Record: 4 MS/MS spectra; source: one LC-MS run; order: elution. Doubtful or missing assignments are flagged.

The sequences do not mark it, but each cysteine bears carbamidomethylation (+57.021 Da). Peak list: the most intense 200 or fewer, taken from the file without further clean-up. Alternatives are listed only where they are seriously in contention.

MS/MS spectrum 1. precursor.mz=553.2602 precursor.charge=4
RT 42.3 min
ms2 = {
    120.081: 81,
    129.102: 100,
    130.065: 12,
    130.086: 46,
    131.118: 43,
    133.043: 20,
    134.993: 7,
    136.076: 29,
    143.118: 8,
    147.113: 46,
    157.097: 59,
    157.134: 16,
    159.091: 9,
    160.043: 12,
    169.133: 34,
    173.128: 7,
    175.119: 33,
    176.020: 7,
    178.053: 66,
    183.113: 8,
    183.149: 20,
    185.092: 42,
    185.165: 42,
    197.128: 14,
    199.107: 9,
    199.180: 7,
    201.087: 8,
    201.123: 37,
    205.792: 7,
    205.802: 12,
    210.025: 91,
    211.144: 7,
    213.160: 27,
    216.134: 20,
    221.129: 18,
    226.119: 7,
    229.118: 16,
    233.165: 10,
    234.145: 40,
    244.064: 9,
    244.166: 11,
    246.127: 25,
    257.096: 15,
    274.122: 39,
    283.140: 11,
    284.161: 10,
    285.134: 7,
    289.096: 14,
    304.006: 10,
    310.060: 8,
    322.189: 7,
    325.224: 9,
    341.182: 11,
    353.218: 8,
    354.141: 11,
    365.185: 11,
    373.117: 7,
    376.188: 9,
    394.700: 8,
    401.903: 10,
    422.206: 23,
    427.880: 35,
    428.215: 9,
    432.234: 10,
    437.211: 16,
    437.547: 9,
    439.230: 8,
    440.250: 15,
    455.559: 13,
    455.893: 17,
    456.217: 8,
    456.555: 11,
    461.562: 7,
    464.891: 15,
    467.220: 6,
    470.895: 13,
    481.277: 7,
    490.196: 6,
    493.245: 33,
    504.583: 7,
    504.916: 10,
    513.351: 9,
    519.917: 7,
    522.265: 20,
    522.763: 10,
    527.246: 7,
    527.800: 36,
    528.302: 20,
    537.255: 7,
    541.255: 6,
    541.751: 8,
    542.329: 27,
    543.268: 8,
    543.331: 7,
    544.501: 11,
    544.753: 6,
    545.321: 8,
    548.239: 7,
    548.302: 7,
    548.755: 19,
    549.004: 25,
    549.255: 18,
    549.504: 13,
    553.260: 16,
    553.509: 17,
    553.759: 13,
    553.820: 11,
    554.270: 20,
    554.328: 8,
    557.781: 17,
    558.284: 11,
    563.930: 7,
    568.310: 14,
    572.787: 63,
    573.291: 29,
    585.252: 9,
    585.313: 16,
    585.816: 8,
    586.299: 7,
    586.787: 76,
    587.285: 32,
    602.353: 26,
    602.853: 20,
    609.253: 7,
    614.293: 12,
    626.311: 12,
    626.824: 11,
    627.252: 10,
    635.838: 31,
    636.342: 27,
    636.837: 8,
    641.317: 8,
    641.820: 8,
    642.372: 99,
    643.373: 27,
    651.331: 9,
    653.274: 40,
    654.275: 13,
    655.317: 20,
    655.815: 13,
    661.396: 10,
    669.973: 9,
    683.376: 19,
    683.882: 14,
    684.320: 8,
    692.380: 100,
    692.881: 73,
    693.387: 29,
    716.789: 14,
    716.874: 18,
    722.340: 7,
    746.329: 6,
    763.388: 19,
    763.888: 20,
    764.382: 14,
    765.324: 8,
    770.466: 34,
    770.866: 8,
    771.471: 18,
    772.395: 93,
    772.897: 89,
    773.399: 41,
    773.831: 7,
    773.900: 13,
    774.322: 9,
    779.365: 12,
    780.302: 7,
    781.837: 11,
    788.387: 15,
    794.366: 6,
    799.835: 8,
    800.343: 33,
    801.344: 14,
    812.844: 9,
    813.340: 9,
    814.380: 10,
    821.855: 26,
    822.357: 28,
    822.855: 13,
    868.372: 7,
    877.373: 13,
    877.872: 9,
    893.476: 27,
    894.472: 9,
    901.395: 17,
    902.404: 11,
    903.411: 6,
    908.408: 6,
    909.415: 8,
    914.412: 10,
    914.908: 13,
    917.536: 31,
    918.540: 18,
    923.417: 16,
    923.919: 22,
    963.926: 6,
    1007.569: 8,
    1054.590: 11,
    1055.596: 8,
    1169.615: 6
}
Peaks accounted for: {"120.081": "imm(F)", "129.102": "y1-H2O", "130.086": "y1-NH3", "133.043": "imm(C(cam))", "147.113": "y1", "157.097": "a2", "185.092": "b2", "216.134": "y2-H2O", "234.145": "y2", "284.161": "b3", "289.096": "internal CAG", "341.182": "b4", "353.218": "internal PVGV", "365.185": "y3", "422.206": "y4", "440.250": "b5", "481.277": "internal PVGVQ", "493.245": "y5", "548.239": "y14+++", "548.755": "p-H2O++++", "549.004": "p-NH3++++", "549.255": "p-NH3++++ 13C", "549.504": "p-NH3++++ 13C2", "553.260": "p++++", "553.509": "p++++ 13C", "553.759": "p++++ 13C2", "568.310": "b6", "653.274": "y6", "654.275": "y6 13C", "655.317": "b12++", "655.815": "b12++ 13C", "716.789": "y12++", "770.866": "b14-NH3++", "800.343": "y7", "801.344": "y7 13C", "821.855": "y14++", "822.357": "y14++ 13C", "822.855": "y14++ 13C2", "877.373": "y15-NH3++", "877.872": "y15-NH3++ 13C", "901.395": "y8", "902.404": "y8 13C", "903.411": "y8 13C2", "914.412": "b17-H2O++", "914.908": "b17-NH3++", "923.417": "b17++", "923.919": "b17++ 13C", "963.926": "y17++"}
Matches:
1. SPVGVQPILNEHTFCAGMSK, carrying a potassium ion in place of a proton (+37.956 Da) at an undetermined site (confidence 0.90)

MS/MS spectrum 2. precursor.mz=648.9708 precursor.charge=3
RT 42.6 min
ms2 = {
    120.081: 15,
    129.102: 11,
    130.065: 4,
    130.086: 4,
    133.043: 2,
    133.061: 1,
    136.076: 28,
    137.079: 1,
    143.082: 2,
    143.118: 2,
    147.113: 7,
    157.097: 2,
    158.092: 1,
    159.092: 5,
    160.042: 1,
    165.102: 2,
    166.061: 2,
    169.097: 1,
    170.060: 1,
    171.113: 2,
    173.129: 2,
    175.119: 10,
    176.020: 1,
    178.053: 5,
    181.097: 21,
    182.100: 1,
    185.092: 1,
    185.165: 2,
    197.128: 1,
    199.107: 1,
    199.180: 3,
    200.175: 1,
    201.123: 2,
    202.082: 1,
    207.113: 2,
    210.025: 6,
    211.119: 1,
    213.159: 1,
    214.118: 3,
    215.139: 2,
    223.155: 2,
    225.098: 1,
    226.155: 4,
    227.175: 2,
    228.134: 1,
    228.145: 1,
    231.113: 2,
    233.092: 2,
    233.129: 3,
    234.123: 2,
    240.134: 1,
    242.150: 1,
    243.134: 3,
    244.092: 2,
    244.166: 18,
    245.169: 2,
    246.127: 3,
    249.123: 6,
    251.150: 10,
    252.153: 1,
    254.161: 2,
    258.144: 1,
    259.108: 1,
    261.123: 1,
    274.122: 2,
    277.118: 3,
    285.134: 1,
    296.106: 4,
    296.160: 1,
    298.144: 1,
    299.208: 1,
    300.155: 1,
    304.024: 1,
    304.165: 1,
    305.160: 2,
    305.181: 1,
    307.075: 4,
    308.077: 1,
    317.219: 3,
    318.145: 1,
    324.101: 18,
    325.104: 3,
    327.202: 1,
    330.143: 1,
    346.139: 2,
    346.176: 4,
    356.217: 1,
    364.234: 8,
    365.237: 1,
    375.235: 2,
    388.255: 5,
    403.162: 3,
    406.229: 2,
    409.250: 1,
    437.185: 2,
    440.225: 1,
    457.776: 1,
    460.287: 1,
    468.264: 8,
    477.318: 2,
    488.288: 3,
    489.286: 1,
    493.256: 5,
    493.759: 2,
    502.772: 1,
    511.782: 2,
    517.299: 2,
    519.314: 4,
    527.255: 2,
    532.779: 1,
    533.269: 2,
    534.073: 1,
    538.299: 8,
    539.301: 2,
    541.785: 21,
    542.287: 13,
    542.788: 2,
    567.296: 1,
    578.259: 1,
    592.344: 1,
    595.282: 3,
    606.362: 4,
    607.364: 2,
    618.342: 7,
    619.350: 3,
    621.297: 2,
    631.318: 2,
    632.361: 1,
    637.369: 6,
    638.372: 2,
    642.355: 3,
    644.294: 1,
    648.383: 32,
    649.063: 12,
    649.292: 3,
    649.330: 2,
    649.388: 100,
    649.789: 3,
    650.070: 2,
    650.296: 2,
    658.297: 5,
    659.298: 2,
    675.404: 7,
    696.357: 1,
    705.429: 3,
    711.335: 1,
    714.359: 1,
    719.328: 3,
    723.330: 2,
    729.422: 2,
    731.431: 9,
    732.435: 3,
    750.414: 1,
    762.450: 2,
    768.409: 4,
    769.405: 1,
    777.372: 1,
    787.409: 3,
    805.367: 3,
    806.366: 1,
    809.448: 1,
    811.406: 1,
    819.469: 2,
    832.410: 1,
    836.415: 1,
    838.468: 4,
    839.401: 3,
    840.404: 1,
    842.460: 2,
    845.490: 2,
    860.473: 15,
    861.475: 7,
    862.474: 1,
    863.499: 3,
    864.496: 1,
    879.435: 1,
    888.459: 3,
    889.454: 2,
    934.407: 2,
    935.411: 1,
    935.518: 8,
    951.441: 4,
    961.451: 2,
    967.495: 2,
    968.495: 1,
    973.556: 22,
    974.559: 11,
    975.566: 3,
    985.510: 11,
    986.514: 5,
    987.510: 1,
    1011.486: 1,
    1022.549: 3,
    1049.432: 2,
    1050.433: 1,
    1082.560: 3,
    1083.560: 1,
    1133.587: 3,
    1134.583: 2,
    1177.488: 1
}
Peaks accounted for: {"120.081": "imm(F)", "136.076": "imm(Y)", "137.079": "imm(Y) 13C", "158.092": "y1-NH3", "175.119": "y1", "211.119": "b2-NH3", "228.145": "b2", "375.235": "y3", "440.225": "b4", "527.255": "b5", "538.299": "y4", "539.301": "y4 13C", "637.369": "y5", "638.372": "y5 13C", "658.297": "b6", "659.298": "b6 13C", "768.409": "y6", "769.405": "y6 13C", "777.372": "a7", "805.367": "b7", "806.366": "b7 13C", "879.435": "y7-NH3", "934.407": "b8", "935.411": "b8 13C", "1011.486": "y8", "1049.432": "b9", "1050.433": "b9 13C", "1177.488": "b10"}
Matches:
1. ARPDSMFEDQMVYTVR (confidence 0.99)
Modified residues: none
Elemental formula: C83H129N23O27S2
Monoisotopic mass: 1943.8870 Da
Cleavages seen: 12 of 15
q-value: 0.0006

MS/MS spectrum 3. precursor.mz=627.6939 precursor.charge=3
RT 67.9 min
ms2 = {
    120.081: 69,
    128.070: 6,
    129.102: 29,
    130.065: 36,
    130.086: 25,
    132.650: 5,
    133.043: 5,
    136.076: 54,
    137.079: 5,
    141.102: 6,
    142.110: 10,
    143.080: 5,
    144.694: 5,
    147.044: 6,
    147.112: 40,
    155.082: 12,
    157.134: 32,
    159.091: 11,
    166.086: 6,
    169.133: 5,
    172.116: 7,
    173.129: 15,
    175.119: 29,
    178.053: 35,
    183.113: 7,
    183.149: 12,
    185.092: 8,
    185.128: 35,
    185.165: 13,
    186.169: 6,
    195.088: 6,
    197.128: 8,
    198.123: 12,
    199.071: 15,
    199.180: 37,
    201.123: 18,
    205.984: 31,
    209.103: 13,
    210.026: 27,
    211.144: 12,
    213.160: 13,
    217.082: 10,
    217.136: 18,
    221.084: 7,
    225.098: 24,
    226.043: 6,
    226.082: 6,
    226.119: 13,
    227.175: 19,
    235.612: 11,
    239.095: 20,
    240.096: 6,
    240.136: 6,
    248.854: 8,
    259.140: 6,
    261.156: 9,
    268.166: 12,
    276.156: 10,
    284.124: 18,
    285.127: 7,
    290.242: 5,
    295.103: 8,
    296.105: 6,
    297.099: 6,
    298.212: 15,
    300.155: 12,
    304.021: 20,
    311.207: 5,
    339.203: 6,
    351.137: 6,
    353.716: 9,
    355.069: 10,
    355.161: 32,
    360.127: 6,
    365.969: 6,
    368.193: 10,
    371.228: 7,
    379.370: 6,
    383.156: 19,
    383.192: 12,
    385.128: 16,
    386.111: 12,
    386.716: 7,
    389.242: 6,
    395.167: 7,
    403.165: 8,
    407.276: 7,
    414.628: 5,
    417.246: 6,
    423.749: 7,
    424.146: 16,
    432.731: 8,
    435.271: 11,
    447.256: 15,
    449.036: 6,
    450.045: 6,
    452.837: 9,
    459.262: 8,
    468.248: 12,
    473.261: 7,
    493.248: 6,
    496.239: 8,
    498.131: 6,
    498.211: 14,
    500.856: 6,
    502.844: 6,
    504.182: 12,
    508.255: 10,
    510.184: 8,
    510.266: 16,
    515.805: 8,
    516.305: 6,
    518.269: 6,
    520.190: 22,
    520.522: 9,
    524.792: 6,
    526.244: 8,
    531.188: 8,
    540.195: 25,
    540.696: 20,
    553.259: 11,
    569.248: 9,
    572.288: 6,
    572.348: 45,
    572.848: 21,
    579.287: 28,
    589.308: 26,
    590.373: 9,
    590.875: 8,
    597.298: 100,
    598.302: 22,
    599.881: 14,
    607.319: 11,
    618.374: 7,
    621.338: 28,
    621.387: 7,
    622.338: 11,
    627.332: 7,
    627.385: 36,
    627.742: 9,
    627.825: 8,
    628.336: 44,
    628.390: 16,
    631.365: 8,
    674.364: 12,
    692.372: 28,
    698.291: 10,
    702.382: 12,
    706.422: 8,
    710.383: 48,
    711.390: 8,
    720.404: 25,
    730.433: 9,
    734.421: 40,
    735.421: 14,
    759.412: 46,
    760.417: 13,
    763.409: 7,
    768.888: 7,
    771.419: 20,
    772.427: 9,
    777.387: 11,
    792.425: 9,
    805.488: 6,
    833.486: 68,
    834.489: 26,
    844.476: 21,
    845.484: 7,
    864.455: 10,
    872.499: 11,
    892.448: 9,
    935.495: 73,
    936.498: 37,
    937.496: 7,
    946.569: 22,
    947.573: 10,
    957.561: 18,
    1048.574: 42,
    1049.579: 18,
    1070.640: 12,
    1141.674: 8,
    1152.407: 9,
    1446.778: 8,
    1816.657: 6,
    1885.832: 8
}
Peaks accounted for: none
Matches: no confident match

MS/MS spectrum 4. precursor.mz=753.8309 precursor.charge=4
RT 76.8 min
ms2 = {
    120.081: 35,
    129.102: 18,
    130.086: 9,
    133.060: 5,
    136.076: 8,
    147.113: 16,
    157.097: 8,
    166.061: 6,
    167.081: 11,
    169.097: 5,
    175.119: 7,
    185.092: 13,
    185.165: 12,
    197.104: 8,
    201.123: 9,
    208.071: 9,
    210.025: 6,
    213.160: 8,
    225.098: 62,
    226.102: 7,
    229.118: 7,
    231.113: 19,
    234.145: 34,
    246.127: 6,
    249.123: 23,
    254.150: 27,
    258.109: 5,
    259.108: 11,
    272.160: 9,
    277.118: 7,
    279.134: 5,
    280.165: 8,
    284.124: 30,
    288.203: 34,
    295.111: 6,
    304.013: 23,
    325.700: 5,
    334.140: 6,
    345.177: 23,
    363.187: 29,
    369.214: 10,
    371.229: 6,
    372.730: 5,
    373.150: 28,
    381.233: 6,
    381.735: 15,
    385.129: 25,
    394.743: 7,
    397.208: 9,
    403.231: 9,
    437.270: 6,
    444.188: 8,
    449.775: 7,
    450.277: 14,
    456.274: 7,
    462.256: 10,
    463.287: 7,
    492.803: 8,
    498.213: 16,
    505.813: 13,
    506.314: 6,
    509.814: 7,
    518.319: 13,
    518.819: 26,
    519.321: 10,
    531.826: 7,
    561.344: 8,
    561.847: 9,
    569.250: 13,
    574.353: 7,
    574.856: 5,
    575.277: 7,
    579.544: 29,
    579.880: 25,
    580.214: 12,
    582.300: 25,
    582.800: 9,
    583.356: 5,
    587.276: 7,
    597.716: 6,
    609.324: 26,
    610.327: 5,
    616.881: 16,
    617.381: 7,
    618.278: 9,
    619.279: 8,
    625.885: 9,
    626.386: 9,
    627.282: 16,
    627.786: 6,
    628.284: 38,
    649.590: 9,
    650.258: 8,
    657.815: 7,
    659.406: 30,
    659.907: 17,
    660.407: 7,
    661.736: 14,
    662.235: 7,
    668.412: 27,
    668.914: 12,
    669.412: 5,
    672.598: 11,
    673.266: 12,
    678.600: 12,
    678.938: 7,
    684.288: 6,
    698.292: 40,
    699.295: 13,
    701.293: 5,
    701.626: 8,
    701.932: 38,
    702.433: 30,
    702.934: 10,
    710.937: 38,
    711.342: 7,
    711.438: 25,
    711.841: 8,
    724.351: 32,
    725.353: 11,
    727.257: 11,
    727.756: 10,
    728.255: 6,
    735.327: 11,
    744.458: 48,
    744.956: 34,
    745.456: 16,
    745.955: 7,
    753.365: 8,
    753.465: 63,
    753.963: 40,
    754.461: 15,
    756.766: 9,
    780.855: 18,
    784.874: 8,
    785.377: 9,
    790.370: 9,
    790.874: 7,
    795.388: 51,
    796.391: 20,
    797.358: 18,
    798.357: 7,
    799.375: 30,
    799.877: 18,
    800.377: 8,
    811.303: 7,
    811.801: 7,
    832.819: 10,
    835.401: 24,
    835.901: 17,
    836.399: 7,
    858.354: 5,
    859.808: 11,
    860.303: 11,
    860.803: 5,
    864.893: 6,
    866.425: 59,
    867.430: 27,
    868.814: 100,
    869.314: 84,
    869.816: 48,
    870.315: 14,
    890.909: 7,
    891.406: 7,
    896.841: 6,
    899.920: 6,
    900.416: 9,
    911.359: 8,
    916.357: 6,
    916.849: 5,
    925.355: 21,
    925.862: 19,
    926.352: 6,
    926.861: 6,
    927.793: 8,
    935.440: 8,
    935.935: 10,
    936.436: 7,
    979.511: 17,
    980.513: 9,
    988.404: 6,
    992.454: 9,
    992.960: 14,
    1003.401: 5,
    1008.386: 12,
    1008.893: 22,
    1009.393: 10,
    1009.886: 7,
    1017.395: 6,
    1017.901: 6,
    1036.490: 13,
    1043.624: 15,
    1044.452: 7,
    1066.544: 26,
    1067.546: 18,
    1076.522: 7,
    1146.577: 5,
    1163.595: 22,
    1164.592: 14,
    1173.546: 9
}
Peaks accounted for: {"120.081": "imm(F)", "129.102": "y1-H2O", "130.086": "y1-NH3", "147.113": "y1", "157.097": "internal PS-CO", "167.081": "internal PS-H2O", "169.097": "internal PA", "185.092": "internal PS", "197.104": "a2", "201.123": "internal SL", "225.098": "b2", "226.102": "b2 13C", "229.118": "internal EV", "234.145": "y2", "254.150": "internal SLA-H2O", "258.109": "internal AAD", "272.160": "internal SLA", "284.124": "internal PAD", "334.140": "internal ADF", "345.177": "y3-H2O", "363.187": "y3", "369.214": "internal PSLA", "385.129": "b3", "397.208": "internal PADL", "462.256": "y4", "498.213": "b4", "569.250": "b5", "582.300": "y11++", "582.800": "y11++ 13C", "609.324": "y5", "610.327": "y5 13C", "661.736": "b11++", "662.235": "b11++ 13C", "698.292": "b6", "699.295": "b6 13C", "724.351": "y6", "725.353": "y6 13C", "727.257": "b12++", "727.756": "b12++ 13C", "728.255": "b12++ 13C2", "795.388": "y7", "796.391": "y7 13C", "797.358": "b7", "798.357": "b7 13C", "811.303": "b14++", "811.801": "b14++ 13C", "859.808": "b15-H2O++", "860.303": "b15-H2O++ 13C", "860.803": "b15-H2O++ 13C2", "866.425": "y8", "867.430": "y8 13C", "868.814": "b15++", "869.314": "b15++ 13C", "869.816": "b15++ 13C2", "870.315": "b15++ 13C3", "916.357": "b16-H2O++", "925.355": "b16++", "925.862": "b16++ 13C", "979.511": "y9", "980.513": "y9 13C", "1008.386": "b18-H2O++", "1008.893": "b18-NH3++", "1009.393": "b18-NH3++ 13C", "1009.886": "b18-NH3++ 13C2", "1017.395": "b18++", "1017.901": "b18++ 13C", "1066.544": "y10", "1067.546": "y10 13C", "1146.577": "y11-NH3", "1163.595": "y11", "1164.592": "y11 13C"}
Matches:
1. SHCIAEVENDEMPADLPSLAADFVESK with a calcium ion in place of two protons (+37.947 Da) (unlocalised) (confidence 0.90)

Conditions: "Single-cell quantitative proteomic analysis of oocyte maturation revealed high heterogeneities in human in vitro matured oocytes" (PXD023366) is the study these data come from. Biological source: Homo sapiens. Protease for the digest: trypsin. The spectra come from Q Exactive HF, and fragmentation was by HCD.